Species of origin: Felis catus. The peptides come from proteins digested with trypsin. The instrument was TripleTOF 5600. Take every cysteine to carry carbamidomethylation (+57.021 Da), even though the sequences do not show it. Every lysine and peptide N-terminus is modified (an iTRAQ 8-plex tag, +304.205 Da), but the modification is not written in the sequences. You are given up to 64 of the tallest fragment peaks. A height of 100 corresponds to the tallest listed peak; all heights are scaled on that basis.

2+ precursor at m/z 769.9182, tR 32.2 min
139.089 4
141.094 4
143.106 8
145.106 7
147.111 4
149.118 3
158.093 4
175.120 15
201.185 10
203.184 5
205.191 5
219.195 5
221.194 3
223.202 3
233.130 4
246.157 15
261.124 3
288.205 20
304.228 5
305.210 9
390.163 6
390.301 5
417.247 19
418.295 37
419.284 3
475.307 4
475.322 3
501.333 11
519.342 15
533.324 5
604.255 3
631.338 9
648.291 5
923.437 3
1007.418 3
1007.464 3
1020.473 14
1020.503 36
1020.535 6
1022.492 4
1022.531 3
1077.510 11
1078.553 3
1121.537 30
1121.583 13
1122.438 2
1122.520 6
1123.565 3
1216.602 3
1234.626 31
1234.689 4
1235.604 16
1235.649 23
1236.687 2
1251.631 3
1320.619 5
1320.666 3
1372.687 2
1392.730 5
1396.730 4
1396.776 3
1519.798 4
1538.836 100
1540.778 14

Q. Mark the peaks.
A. y1-NH3 at 158.093, y1 at 175.120, y2 at 288.205, tag ion at 305.210, int PYE at 390.163, a1 at 390.301, y3 at 417.247, b1 at 418.295, b2-H2O at 501.333, b2 at 519.342, int PYEVD at 604.255, y5 at 631.338, y7 at 923.437, y8 at 1020.503, y9 at 1121.537, b8 at 1251.631, prec at 1538.836

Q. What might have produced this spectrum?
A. LTPYEVDELR [secure]

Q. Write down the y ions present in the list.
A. y1, y2, y3, y5, y7, y8 and y9.

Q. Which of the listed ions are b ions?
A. b1, b2 and b8.

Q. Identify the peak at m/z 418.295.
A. Ion b1 is the peak at m/z 418.295: the first residue (L), charge 1+.